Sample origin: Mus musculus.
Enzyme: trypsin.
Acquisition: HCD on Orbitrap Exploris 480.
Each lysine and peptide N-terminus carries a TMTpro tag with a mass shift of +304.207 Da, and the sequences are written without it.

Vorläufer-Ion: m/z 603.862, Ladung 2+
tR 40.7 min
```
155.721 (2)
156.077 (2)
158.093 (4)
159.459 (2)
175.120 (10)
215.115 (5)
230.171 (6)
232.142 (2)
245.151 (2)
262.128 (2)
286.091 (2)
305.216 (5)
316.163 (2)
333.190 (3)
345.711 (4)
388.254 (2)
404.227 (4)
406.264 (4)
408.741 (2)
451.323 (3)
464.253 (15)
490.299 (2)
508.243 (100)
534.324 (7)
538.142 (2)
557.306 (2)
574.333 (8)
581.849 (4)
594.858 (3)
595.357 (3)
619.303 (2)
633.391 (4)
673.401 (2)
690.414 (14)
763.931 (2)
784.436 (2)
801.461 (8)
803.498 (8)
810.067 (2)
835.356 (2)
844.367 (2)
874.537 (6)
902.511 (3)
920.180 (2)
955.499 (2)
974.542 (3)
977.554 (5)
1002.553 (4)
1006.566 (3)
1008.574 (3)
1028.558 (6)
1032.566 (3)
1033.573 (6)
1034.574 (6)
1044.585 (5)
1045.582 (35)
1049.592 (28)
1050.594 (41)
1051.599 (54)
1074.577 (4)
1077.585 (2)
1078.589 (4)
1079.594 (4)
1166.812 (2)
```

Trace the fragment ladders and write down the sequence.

The precursor at m/z 603.862 with charge 2+ has a neutral mass of 1205.709 Da.

y-ion ladder, read starting at the C-terminus, from H2O plus a proton (19.018):
y1 175.120: +156.102 = R
y2 232.142: +57.022 = G
y3 333.190: +101.048 = T
y4 404.227: +71.037 = A
y6 574.333: +170.106 = perhaps A + V, or G + L/I (order unknown)
y7 673.401: +99.068 = V
y8 801.461: +128.060 = Q
From: last y ion; to: whole peptide (MH+); difference: 405.26 = T with the terminal +304.21

b ladder (N-terminus first), start = proton (1.007):
b1 406.264: +405.257 = T with the terminal +304.21
b2 534.324: +128.060 = Q
b3 633.391: +99.067 = V
b4 690.414: +57.023 = G
b5 803.498: +113.084 = L/I
b6 874.537: +71.039 = A
Gap between the last b ion and the whole peptide (MH+, less water): 314.17 = an unread stretch

The matched sequence, TQVGLATGR, has a theoretical mass of 1205.705 Da. The mass differences alone cannot distinguish L from I.

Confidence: high
Annotation:
158.093  y1-NH3
175.120  y1
215.115  y2-NH3
232.142  y2
305.216  tag ion
316.163  y3-NH3
333.190  y3
404.227  y4
406.264  b1
534.324  b2
557.306  y6-NH3
574.333  y6
594.858  precursor-H2O++
595.357  precursor-H2O++ iso1
633.391  b3
673.401  y7
690.414  b4
784.436  y8-NH3
801.461  y8
803.498  b5
874.537  b6